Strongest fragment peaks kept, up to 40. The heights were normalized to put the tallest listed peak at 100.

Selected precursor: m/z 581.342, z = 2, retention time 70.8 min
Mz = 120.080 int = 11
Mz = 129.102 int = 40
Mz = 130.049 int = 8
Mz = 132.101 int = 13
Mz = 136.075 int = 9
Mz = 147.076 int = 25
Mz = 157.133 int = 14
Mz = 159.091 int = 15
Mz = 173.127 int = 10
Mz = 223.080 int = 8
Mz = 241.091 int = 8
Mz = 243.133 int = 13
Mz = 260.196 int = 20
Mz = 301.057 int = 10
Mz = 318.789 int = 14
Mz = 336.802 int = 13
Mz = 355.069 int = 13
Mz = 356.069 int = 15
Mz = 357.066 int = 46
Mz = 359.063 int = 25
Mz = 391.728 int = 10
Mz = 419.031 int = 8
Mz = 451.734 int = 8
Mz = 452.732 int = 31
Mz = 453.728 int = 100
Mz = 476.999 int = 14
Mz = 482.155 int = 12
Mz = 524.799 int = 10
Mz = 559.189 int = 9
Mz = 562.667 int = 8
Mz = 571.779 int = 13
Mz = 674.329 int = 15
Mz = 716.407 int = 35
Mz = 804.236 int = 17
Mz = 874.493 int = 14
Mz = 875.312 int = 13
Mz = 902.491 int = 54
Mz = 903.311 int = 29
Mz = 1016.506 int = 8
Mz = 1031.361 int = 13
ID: ARLDFLWKL
Chance of being right: 0.90
Other candidates: nothing close
Modifications: none | Theoretical neutral mass: 1160.6706 Da | Matched intensity: 22% | Bond coverage: 3 of 8
Matched peaks:
Mz = 120.080 int = 11 ann = imm(F)
Mz = 129.102 int = 40 ann = unassigned
Mz = 130.049 int = 8 ann = unassigned
Mz = 132.101 int = 13 ann = y1
Mz = 136.075 int = 9 ann = unassigned
Mz = 147.076 int = 25 ann = unassigned
Mz = 157.133 int = 14 ann = unassigned
Mz = 159.091 int = 15 ann = imm(W)
Mz = 173.127 int = 10 ann = unassigned
Mz = 223.080 int = 8 ann = unassigned
Mz = 241.091 int = 8 ann = unassigned
Mz = 243.133 int = 13 ann = unassigned
Mz = 260.196 int = 20 ann = y2
Mz = 301.057 int = 10 ann = unassigned
Mz = 318.789 int = 14 ann = unassigned
Mz = 336.802 int = 13 ann = unassigned
Mz = 355.069 int = 13 ann = unassigned
Mz = 356.069 int = 15 ann = unassigned
Mz = 357.066 int = 46 ann = unassigned
Mz = 359.063 int = 25 ann = unassigned
Mz = 391.728 int = 10 ann = unassigned
Mz = 419.031 int = 8 ann = unassigned
Mz = 451.734 int = 8 ann = unassigned
Mz = 452.732 int = 31 ann = unassigned
Mz = 453.728 int = 100 ann = unassigned
Mz = 476.999 int = 14 ann = unassigned
Mz = 482.155 int = 12 ann = unassigned
Mz = 524.799 int = 10 ann = unassigned
Mz = 559.189 int = 9 ann = unassigned
Mz = 562.667 int = 8 ann = unassigned
Mz = 571.779 int = 13 ann = unassigned
Mz = 674.329 int = 15 ann = unassigned
Mz = 716.407 int = 35 ann = b6
Mz = 804.236 int = 17 ann = unassigned
Mz = 874.493 int = 14 ann = a7
Mz = 875.312 int = 13 ann = unassigned
Mz = 902.491 int = 54 ann = b7
Mz = 903.311 int = 29 ann = unassigned
Mz = 1016.506 int = 8 ann = unassigned
Mz = 1031.361 int = 13 ann = unassigned

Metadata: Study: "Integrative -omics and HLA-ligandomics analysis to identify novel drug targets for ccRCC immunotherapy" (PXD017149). Sample origin: Homo sapiens. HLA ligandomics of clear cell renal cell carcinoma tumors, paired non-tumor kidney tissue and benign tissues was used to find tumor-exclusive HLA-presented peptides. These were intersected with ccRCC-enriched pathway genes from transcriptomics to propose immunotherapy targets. Experimental condition: material: tumor tissue; clinical group: clear cell renal cell carcinoma; extract: HLA class I peptides (W6/32 immunoprecipitation). The analysis was done without digesting the sample with a protease. Precursors were fragmented using HCD; instrument: LTQ Orbitrap.